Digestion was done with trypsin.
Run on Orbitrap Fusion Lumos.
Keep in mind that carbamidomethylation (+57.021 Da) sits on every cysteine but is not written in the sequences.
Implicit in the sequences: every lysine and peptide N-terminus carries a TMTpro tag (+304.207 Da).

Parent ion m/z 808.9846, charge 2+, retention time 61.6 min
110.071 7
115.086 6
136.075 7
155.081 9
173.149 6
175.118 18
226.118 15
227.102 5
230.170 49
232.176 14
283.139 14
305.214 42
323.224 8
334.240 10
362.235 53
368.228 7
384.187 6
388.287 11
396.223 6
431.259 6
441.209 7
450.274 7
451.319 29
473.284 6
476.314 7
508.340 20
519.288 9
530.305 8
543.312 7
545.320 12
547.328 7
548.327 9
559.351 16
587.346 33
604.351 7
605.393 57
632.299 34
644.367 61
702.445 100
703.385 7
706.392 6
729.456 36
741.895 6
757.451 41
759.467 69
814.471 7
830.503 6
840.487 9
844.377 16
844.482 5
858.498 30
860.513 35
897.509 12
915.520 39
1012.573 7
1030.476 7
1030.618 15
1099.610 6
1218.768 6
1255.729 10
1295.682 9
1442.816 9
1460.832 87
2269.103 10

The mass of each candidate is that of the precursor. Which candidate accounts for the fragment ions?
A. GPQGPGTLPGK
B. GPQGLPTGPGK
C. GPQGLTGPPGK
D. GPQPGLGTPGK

C, namely GPQGLTGPPGK. b and y ion matches: 9 for A, 11 for B, 15 for C and 8 for D.

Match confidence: 99%
Annotation: 451.32 = y1 +K; 508.34 = y2 +G; 605.39 = y3 +P; 702.45 = y4 +P; 759.47 = y5 +G; 860.51 = y6 +T; 1030.62 = y8 +GL; 1255.73 = y10 +PQ; 362.24 = b1 +G; 587.35 = b3 +PQ; 644.37 = b4 +G; 757.45 = b5 +L; 858.50 = b6 +T; 915.52 = b7 +G; 1012.57 = b8 +P; 840.49 = b6-H2O; 897.51 = b7-H2O; 334.24 = a1; 559.35 = a3; 729.46 = a5; 830.50 = a6; 155.08 = int(GP); 226.12 = int(PQ); 283.14 = int(PQG); 396.22 = int(PQGL); 305.21 = cleaved tag